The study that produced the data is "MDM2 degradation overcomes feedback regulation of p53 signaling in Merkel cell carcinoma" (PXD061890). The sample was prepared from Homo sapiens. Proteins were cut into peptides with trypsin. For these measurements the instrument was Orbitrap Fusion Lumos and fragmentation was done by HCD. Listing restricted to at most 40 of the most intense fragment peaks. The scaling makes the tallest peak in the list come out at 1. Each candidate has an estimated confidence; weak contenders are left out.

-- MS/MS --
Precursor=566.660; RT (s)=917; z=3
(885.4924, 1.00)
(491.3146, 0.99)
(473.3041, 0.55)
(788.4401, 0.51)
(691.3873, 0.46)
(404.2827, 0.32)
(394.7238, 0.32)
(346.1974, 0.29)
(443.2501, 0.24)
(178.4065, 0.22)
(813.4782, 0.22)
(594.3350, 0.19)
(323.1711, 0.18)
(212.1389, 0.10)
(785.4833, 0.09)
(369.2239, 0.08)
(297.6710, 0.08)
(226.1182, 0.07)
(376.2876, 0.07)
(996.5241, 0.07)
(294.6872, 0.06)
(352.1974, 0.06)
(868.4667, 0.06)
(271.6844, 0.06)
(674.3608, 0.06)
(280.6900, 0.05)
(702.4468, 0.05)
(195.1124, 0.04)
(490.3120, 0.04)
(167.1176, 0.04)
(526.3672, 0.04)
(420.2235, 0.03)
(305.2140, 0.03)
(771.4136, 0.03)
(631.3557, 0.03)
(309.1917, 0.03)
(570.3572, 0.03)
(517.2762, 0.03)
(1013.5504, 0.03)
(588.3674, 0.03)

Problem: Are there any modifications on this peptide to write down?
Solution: Yes. To be listed: a TMTpro tag on the N-terminus.

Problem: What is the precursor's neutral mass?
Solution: The value is 1696.958 Da, the product of (m/z − 1.00728) and 3.

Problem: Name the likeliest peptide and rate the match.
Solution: [TMTpro]-VSPPQPPPPQPPR
Posterior probability: 0.99

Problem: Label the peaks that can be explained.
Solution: 885.4924 = y8, 491.3146 = b2, 473.3041 = b2-H2O, 788.4401 = y7, 691.3873 = y6, 404.2827 = b1, 394.7238 = y7^2, 346.1974 = y6^2, 443.2501 = y8^2, 813.4782 = b5, 594.3350 = y5, 323.1711 = PPQ internal, 785.4833 = a5, 369.2239 = y3, 297.6710 = y5^2, 226.1182 = PQ internal, 376.2876 = a1, 996.5241 = y9-NH3, 352.1974 = y3-NH3, 868.4667 = y8-NH3, 674.3608 = y6-NH3, 195.1124 = PP internal, 167.1176 = PP-CO internal, 420.2235 = PPQP internal, 305.2140 = cleaved tag, 771.4136 = y7-NH3, 570.3572 = b3-H2O, 517.2762 = PPQPP internal, 1013.5504 = y9, 588.3674 = b3

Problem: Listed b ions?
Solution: b1, b2, b3 and b5.